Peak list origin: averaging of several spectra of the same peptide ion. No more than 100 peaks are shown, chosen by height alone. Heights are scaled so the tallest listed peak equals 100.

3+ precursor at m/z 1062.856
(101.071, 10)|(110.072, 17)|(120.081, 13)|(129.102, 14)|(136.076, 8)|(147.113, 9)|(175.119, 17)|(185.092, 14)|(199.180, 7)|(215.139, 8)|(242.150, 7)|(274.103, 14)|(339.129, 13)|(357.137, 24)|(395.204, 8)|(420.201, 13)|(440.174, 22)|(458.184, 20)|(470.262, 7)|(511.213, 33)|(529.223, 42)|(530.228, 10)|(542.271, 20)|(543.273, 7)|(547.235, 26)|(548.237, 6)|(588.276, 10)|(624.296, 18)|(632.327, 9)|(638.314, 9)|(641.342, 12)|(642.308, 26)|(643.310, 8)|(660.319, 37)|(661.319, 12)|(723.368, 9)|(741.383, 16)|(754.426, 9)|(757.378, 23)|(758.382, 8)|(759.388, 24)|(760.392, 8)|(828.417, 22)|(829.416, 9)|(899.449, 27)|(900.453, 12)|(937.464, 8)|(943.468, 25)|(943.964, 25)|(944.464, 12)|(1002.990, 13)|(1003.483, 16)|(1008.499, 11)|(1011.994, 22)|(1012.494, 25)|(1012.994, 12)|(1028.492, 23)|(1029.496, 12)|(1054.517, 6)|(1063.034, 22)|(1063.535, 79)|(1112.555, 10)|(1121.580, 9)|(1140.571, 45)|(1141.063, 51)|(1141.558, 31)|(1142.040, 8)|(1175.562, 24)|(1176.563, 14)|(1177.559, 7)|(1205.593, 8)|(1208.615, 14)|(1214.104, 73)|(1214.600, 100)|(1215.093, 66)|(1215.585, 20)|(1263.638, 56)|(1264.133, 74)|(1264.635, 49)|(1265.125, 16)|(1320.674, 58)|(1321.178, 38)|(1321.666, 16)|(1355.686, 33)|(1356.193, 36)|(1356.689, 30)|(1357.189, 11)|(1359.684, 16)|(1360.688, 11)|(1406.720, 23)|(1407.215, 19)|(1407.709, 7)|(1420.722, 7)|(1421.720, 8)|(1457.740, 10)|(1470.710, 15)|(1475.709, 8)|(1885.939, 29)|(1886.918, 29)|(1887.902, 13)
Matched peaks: 110.072 -> imm. H, 120.081 -> imm. F, 175.119 -> y(1), 274.103 -> b(3), 357.137 -> b(4)-H2O, 395.204 -> int(GTVH), 420.201 -> y(3), 458.184 -> b(5)-H2O, 529.223 -> b(6)-H2O, 530.228 -> b(6)-H2O iso1, 547.235 -> b(6), 548.237 -> b(6) iso1, 588.276 -> y(10)++, 632.327 -> a(7), 642.308 -> b(7)-H2O, 643.310 -> b(7)-H2O iso1, 660.319 -> b(7), 661.319 -> b(7) iso1, 741.383 -> b(8)-H2O, 757.378 -> y(6), 758.382 -> y(6) iso1, 759.388 -> b(8), 760.392 -> b(8) iso1, 828.417 -> y(7), 829.416 -> y(7) iso1, 899.449 -> y(8), 900.453 -> y(8) iso1, 1028.492 -> y(9), 1029.496 -> y(9) iso1, 1112.555 -> y(20)++, 1175.562 -> y(10), 1176.563 -> y(10) iso1, 1177.559 -> y(10) iso2, 1205.593 -> y(22)-H2O++, 1320.674 -> y(24)++, 1321.178 -> y(24)++ iso1, 1321.666 -> y(24)++ iso2, 1359.684 -> y(12), 1360.688 -> y(12) iso1, 1406.720 -> y(26)++, 1407.215 -> y(26)++ iso1, 1407.709 -> y(26)++ iso2, 1886.918 -> y(17), 1887.902 -> y(17) iso1
Proposed peptides:
#1 N(+0.98)GTTTALVFGTVHPQ(+0.98)SVDALFEAASHINMR (confidence 0.99)
Modifications: deamidation on N1 and deamidation on Q15; Formula: C139H216N38O46S; Bond coverage: 15 of 29; Protein match: Guanine deaminase (guaD, P76641); Location: 133-162; Organism: Escherichia coli

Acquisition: The analysed material came from Escherichia coli. The data were collected using HCD fragmentation.